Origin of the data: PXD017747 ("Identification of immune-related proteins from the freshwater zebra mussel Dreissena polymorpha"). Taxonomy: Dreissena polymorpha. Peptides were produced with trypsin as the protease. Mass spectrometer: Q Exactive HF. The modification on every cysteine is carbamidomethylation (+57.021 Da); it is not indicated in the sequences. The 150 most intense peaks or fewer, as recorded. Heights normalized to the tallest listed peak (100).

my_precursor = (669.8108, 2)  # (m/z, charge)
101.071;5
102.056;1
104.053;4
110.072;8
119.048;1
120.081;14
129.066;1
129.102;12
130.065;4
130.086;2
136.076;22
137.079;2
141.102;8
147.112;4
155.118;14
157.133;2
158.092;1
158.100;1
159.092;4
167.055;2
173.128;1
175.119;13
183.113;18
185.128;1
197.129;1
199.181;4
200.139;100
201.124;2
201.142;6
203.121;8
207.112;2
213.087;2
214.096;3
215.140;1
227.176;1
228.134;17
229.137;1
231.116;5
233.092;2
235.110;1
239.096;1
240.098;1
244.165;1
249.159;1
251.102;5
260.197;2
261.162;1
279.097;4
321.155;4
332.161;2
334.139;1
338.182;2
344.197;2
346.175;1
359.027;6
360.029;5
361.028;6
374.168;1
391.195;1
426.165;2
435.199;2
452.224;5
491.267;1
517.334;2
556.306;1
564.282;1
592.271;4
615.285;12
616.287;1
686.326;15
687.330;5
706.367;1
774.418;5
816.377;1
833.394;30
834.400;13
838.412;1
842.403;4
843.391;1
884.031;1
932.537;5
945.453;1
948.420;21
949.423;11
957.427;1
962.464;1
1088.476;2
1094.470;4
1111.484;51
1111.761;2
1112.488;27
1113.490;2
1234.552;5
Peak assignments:
y1+ 175.119
y2+ 338.182
y3+ 452.224
y4+ 615.285
y5+ 686.326
y6+ 833.394
y7+ 948.420
y8+ 1111.484
b2+ 228.134
b3+ 391.195
y1-NH3+ 158.092
y2-NH3+ 321.155
y3-NH3+ 435.199
b3-NH3+ 374.168
a2+ 200.139
internal-AY-CO 207.112
internal-AY 235.110
internal-YD-CO 251.102
internal-YD 279.097
internal-DFA 334.139
internal-YDF 426.165
F immonium 120.081
Y immonium 136.076
Y immonium iso1 137.079
a2+ iso1 201.142
b2+ iso1 229.137
y4+ iso1 616.287
y5+ iso1 687.330
y7+ iso1 949.423
y8+ iso1 1112.488
y8+ iso2 1113.490
ID: NIYDFAYNYR
Posterior probability: 99%
Modified residues: none
Calculated mass: 1337.6041 Da
Error: +2.2 ppm
Precursor neutral mass: 1337.607 Da
Further peaks fit a co-eluting peptide: KDGQYLEQISSIQSGIIK, 3+, precursor 669.70. Ions: y1+ 147.112, y2+ 260.197, y5+ 517.334, b5+ 592.271, b7+ 834.400, y9+ 932.537